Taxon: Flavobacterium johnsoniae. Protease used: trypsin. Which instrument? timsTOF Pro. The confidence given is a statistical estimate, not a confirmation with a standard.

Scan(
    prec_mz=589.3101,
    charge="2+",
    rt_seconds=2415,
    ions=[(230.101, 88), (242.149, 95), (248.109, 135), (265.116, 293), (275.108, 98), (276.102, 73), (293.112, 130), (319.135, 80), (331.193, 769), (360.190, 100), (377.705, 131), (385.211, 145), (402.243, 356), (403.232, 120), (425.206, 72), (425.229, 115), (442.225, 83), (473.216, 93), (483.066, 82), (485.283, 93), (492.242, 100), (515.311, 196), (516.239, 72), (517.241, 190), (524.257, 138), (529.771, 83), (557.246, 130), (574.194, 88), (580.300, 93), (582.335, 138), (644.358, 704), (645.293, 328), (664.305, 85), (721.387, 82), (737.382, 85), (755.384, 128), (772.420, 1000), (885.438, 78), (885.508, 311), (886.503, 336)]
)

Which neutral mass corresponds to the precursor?
Neutral mass = 2 × (m/z − 1.00728) = 1176.606 Da.

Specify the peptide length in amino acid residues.
10 amino acid residues.

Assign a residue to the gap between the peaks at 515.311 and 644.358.
The separation is 129.047, consistent with glutamate (E) at residue mass 129.043.

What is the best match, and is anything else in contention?
EYLQEIAPSK (near certain)

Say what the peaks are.
  242.149 internal-LQ
  265.116 a2
  293.112 b2
  331.193 y3
  377.705 y7-H2O^2
  385.211 y4-NH3
  442.225 internal-QEIA
  515.311 y5
  516.239 b4-H2O
  580.300 precursor-H2O^2
  644.358 y6
  645.293 b5-H2O
  755.384 y7-NH3
  772.420 y7
  885.508 y8

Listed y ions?
y3, y5, y6, y7 and y8.

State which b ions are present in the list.
b2.